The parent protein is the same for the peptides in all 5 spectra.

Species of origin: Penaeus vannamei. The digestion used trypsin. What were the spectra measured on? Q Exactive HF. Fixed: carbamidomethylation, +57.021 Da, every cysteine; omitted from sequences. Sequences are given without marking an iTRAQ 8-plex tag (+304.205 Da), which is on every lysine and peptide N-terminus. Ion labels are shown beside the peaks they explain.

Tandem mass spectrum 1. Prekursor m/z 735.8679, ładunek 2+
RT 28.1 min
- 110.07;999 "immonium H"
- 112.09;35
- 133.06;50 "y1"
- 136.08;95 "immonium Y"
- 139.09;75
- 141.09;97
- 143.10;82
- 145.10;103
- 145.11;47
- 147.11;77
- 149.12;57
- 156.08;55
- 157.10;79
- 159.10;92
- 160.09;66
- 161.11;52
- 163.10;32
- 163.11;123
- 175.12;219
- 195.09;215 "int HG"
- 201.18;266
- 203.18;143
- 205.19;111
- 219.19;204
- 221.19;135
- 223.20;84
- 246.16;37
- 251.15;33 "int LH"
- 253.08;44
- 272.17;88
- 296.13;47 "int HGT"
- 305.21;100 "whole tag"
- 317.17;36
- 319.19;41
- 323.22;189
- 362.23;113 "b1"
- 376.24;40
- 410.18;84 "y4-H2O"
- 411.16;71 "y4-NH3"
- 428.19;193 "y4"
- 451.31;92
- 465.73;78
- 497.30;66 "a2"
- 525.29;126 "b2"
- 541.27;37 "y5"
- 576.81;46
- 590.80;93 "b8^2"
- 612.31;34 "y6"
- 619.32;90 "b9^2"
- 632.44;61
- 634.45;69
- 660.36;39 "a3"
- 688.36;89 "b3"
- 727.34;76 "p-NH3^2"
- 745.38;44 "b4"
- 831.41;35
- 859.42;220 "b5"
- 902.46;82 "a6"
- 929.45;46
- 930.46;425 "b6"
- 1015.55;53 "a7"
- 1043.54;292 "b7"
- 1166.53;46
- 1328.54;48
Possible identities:
* GYYGNALHGTN | almost certain, 99%

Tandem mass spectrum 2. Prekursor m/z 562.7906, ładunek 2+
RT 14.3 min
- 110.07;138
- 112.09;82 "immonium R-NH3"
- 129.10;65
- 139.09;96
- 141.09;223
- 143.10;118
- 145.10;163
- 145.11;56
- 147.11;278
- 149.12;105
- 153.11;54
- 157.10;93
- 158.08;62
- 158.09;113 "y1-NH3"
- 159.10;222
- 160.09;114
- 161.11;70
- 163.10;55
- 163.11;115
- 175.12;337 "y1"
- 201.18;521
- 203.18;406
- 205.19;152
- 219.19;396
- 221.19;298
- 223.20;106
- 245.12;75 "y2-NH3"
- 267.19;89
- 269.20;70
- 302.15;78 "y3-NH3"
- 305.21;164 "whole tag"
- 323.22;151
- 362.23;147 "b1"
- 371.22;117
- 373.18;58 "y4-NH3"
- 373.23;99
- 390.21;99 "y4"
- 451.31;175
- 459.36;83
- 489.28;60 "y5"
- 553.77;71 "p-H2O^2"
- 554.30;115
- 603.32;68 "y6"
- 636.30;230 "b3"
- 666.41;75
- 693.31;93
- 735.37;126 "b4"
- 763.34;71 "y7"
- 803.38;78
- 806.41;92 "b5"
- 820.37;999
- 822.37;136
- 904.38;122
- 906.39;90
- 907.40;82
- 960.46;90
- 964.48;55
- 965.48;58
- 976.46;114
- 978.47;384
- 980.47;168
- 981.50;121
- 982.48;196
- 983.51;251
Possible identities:
* GCNVAGSR | almost certain, 99%

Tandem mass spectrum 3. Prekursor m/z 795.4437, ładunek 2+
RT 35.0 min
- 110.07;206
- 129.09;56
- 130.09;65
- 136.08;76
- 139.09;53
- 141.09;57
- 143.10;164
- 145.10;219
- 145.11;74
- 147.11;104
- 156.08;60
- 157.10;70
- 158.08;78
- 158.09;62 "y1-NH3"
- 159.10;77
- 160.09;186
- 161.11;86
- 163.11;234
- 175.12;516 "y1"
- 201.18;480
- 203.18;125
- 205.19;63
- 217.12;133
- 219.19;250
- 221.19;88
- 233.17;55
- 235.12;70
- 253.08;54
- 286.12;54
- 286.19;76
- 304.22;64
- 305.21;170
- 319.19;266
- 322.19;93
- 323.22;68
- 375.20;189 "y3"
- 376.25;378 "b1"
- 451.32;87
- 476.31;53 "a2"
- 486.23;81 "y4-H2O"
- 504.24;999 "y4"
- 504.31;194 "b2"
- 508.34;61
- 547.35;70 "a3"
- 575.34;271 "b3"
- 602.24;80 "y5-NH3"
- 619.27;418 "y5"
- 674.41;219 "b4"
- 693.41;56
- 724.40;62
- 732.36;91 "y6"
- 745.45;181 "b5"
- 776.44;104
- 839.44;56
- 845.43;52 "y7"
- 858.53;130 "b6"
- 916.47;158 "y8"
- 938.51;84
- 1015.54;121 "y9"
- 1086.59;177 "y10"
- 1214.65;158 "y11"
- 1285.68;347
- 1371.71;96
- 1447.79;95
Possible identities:
* AQAVAIIN(deam)EAER | almost certain, 99%

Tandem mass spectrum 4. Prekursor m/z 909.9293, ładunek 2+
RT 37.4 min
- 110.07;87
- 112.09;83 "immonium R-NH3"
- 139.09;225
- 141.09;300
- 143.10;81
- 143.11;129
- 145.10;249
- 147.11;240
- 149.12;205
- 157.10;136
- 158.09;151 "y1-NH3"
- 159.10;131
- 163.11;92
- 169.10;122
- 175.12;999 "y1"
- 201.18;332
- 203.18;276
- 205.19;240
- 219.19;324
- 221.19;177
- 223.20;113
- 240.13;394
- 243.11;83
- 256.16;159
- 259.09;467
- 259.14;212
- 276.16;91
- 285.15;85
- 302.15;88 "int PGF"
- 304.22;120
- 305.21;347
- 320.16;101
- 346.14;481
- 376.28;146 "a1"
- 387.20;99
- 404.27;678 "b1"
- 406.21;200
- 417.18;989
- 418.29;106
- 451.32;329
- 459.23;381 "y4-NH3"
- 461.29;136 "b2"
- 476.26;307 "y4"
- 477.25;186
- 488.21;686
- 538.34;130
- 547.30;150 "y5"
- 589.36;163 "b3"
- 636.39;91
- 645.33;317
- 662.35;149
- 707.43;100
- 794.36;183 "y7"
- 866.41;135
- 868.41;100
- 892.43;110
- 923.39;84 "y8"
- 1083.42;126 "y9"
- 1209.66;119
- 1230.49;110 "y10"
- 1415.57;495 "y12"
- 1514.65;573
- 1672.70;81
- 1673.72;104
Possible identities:
* VGQFCESCAPGFR | almost certain, 99%

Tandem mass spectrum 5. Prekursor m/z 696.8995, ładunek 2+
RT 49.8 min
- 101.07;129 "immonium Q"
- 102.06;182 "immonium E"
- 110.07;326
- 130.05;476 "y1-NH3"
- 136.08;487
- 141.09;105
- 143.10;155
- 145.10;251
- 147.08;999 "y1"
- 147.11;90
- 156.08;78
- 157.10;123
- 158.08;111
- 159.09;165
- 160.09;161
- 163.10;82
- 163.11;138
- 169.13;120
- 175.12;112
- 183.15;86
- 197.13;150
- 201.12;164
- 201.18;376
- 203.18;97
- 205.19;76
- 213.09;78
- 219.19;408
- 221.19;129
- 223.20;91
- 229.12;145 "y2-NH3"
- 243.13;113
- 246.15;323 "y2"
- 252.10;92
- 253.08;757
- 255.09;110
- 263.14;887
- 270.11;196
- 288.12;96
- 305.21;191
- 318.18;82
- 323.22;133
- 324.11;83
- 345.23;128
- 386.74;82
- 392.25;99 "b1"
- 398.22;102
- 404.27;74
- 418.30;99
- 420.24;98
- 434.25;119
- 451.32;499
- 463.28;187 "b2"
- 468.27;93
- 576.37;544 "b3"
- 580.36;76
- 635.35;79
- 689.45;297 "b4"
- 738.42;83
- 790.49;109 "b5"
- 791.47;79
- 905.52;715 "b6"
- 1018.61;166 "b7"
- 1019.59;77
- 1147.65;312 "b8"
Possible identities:
* SALITDIEVQ | almost certain, 99%

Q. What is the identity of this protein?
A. Laminin subunit gamma-1 (C7M84_012048, A0A3R7NXU5).

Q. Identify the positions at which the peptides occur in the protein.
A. GCNVAGSR (141-148), VGQFCESCAPGFR (396-408), GYYGNALHGTN (456-466), AQAVAIINEAER (956-967), SALITDIEVQ (980-989).

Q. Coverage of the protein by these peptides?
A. A total of 54 of 1280 residues (4%).